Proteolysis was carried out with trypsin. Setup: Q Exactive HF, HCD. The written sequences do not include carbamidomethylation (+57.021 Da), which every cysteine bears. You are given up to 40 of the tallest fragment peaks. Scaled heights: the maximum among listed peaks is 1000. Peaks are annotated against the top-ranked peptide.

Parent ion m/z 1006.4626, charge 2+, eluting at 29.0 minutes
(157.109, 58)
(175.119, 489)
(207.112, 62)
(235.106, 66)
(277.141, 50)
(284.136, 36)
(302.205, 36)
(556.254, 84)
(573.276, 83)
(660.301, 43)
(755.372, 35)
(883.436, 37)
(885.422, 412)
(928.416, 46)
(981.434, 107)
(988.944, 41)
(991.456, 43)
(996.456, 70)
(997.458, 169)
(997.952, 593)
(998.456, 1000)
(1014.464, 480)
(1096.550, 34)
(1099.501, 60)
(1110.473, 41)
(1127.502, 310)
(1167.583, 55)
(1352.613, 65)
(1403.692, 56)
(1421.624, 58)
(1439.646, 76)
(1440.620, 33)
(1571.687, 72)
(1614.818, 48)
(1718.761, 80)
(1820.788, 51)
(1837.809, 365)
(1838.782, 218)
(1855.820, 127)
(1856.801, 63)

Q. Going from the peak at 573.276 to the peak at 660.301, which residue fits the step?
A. The spacing comes out at 87.025. That corresponds to serine (S), residue mass 87.032.

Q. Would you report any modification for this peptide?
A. No reportable modification.

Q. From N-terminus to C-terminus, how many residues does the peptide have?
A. Its length is 15 residues.

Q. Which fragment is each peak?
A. y1 = 175.119; y4 = 573.276; y5 = 660.301; y7 = 885.422; y8 = 1014.464; y12 = 1571.687; y13 = 1718.761; y14 = 1855.820; y14++ = 928.416; b5 = 755.372; b6 = 883.436; b7 = 998.456; b8 = 1127.502; b10 = 1352.613; b11 = 1439.646; b14 = 1837.809; y1-H2O = 157.109; y4-NH3 = 556.254; y8-H2O = 996.456; y14-NH3 = 1838.782; b2-NH3 = 277.141; b7-NH3 = 981.434; b8-NH3 = 1110.473; b11-H2O = 1421.624; b14-NH3 = 1820.788; a8 = 1099.501; p-H2O++ = 997.458; p-NH3++ = 997.952

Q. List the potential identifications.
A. RHFWQQDEPQSPWDR - 0.99

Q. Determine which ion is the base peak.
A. The peak at m/z 998.456 is the ion b7, which here means the first 7 residues (RHFWQQD), charge 1+.

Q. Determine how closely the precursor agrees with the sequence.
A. Calculated m/z: 1006.4615; error: +1.1 ppm.